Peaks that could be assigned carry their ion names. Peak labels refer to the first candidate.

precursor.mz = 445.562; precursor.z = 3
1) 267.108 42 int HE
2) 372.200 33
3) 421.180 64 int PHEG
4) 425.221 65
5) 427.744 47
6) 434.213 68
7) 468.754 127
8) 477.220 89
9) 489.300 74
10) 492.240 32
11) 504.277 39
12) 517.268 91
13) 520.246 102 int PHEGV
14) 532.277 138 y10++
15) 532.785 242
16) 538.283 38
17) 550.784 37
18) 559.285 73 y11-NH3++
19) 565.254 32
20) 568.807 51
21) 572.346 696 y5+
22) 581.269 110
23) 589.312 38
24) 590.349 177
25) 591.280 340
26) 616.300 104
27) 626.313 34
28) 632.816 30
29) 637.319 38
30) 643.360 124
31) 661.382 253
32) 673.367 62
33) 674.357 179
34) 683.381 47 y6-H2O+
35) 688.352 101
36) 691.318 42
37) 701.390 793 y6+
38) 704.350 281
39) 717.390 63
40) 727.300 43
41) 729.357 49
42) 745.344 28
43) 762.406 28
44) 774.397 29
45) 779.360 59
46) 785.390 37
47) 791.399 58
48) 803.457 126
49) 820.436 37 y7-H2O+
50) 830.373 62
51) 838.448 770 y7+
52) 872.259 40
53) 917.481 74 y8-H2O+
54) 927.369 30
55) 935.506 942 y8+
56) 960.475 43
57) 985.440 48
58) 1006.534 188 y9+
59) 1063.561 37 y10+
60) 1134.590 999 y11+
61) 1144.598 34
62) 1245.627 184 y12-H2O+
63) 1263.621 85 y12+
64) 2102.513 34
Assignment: AEAGAPHEGVLQR (prob. 99%)
Modified residues: none | Bond coverage: 8 of 12 | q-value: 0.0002 | Protein match: Major facilitator superfamily (MFS) profile domain-containing protein (PDIGIT_LOCUS10525, A0A9W4XMV5) | Protein's organism: Periconia digitata | Stretches of unproven order: G9-R13

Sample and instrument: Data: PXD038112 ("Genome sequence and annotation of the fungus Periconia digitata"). Material from Periconia digitata was analysed. Sample conditions: strain: Y3 (CNCM I-4278); material: mycelium. The protein sample was treated with trypsin for digestion. MS used: timsTOF Pro.